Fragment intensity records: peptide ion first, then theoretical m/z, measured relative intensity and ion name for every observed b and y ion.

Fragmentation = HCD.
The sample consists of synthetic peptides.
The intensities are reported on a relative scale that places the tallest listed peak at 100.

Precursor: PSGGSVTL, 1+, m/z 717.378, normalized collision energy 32
(185.092 41) [b2]
(242.114 29) [b3]
(299.135 90) [b4]
(386.167 100) [b5]
(485.235 74) [b6]
(586.283 53) [b7]

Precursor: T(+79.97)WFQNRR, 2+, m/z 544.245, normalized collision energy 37
(175.119 29) [y1]
(287.164 2) [y4++]
(360.699 9) [y5++]
(453.738 100) [y6++]
(573.322 6) [y4]
(720.390 8) [y5]

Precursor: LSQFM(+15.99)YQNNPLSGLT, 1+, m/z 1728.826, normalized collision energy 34
(329.182 46) [b3]
(476.250 38) [b4]
(587.340 100) [y6]
(623.286 70) [b5]
(786.349 48) [b6]
(914.408 35) [b7]
(1028.451 20) [b8]
(1142.494 22) [b9]

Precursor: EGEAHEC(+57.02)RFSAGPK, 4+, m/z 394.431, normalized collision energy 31
(122.586 1) [y2++]
(147.113 20) [y1]
(187.071 26) [b2]
(244.166 29) [y2]
(301.187 31) [y3]
(372.224 14) [y4]
(381.716 3) [y7++]
(396.857 72) [y10+++]
(420.536 59) [y11+++]
(459.256 11) [y5]
(461.732 47) [y8++]
(463.551 6) [y12+++]
(482.558 52) [y13+++]
(524.210 3) [b5]
(526.253 100) [y9++]
(594.783 57) [y10++]
(606.325 10) [y6]
(630.301 42) [y11++]
(723.333 4) [y13++]
(922.456 6) [y8]
(1051.499 5) [y9]

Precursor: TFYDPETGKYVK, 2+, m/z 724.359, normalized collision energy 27
(147.113 8) [y1]
(246.181 3) [y2]
(249.123 65) [b2]
(409.245 4) [y3]
(412.187 9) [b3]
(461.256 31) [y8++]
(518.769 7) [y9++]
(527.214 24) [b4]
(594.361 4) [y5]
(600.301 43) [y10++]
(673.835 10) [y11++]
(695.409 7) [y6]
(753.309 1) [b6]
(824.451 3) [y7]
(854.357 1) [b7]
(921.504 100) [y8]
(1036.531 33) [y9]
(1039.473 1) [b9]
(1199.594 49) [y10]
(1202.536 3) [b10]
(1301.605 5) [b11]